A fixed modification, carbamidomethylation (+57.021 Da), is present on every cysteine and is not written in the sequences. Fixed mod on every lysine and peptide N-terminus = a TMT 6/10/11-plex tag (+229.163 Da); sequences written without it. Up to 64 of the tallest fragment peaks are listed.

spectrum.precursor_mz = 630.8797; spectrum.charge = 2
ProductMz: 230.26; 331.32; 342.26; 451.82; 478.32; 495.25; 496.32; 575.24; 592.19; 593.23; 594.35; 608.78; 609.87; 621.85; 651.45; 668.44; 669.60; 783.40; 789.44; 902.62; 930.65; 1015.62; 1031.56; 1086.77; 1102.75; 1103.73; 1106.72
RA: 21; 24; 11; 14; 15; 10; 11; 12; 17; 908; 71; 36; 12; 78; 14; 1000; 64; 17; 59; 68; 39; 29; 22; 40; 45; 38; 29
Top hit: TFDPVLLAR - 99%
Mods: only the fixed ones
Chemical formula: C56[13C]4H98N13[15N]O15
Precursor error: +0.6 ppm
Matched intensity: 89%
Backbone bonds with an ion: 7 of 8
Precursor neutral mass: 1259.745 Da
Order not shown by the fragments: P4-V5
Ion assignments: y6 at 668.44, y8 at 930.65, b1 at 331.32, b2 at 478.32, b3 at 593.23, b5 at 789.44, b6 at 902.62, b7 at 1015.62, b8 at 1086.77, precursor-H2O++ at 621.85, b3 isotope at 594.35, y6 isotope at 669.60

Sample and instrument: Species sampled: Paratrimastix pyriformis. The sample was digested using trypsin. Instrument = Orbitrap Fusion; fragmentation = CID. MS2 resolution: low (0.5 m/z tolerance).